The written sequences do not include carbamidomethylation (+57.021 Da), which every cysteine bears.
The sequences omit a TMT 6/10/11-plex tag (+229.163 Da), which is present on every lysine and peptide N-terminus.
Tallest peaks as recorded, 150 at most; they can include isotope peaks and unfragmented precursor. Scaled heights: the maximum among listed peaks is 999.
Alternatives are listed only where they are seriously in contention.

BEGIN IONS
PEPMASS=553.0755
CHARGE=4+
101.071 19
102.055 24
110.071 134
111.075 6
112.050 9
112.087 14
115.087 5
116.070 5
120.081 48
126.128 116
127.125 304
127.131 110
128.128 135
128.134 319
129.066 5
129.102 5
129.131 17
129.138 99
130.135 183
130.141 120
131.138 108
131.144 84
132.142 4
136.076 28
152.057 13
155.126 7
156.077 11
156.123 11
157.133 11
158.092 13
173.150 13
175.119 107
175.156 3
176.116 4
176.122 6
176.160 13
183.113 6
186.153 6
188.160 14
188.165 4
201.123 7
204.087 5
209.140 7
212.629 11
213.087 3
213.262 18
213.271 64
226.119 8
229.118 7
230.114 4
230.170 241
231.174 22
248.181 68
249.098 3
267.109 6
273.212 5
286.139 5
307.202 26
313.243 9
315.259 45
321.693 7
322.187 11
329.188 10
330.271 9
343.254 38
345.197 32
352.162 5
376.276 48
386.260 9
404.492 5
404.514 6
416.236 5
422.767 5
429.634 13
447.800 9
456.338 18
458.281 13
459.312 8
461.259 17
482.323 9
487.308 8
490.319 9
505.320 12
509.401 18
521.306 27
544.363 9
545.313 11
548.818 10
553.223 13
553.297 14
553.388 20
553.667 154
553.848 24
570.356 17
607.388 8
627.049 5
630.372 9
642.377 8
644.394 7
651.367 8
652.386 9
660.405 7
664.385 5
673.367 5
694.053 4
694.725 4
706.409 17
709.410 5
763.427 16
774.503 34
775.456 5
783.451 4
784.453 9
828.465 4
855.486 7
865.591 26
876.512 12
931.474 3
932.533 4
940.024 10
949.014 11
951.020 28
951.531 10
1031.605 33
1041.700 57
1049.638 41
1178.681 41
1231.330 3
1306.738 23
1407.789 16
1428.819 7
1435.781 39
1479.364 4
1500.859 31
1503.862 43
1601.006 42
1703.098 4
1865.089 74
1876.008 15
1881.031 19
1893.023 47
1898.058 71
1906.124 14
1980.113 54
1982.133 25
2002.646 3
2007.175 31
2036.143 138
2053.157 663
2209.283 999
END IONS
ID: DLSFKEQELKER
ID confidence: 0.90
Elemental formula: C90[13C]12H168N21[15N]3O29 | Calculated monoisotopic mass: 2208.2723 Da | Precursor mass error: +0.3 ppm | Bond coverage: 9 of 11 | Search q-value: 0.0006 | From protein: Mitogen-activated protein kinase kinase kinase 20 (MAP3K20, Q9NYL2) | Residues: 300-311 | Species: Homo sapiens | Order taken from the database: F4-K5, L9-K10
Ions assigned: 101.071 imm. Q, 102.055 imm. E, 112.087 imm. R-NH3, 120.081 imm. F, 126.128 reporter, 127.125 reporter, 127.131 reporter, 128.128 reporter, 128.134 reporter, 129.131 reporter, 129.138 reporter, 130.135 reporter, 130.141 reporter, 131.138 reporter, 131.144 reporter, 132.142 reporter+i, 158.092 y1-NH3, 175.119 y1, 176.122 y1+i, 230.170 cleaved tag, 231.174 cleaved tag+i, 345.197 b1, 458.281 b2, 545.313 b3, 548.818 precursor-NH3^4, 644.394 y3-NH3, 774.503 y4, 876.512 y10^2, 1031.605 y6, 1049.638 b5, 1178.681 b6, 1306.738 b7, 1407.789 a8, 1435.781 b8, 1865.089 y11, 1906.124 b10, 2209.283 precursor

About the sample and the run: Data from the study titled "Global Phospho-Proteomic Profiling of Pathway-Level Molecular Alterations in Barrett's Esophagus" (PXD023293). Sample: Homo sapiens. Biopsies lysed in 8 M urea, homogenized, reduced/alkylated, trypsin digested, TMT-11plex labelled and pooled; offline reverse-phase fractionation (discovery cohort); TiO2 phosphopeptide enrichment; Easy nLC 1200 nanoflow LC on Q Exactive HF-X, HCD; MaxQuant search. The sample: material: esophageal biopsy; multiplexed: Barrett's esophagus, paired adjacent normal and non-Barrett's control biopsies. Cleaved with trypsin. Acquired on Q Exactive HF-X. These are deconvoluted peaks, so an ion of higher charge, the precursor included, can appear at its 1+ m/z.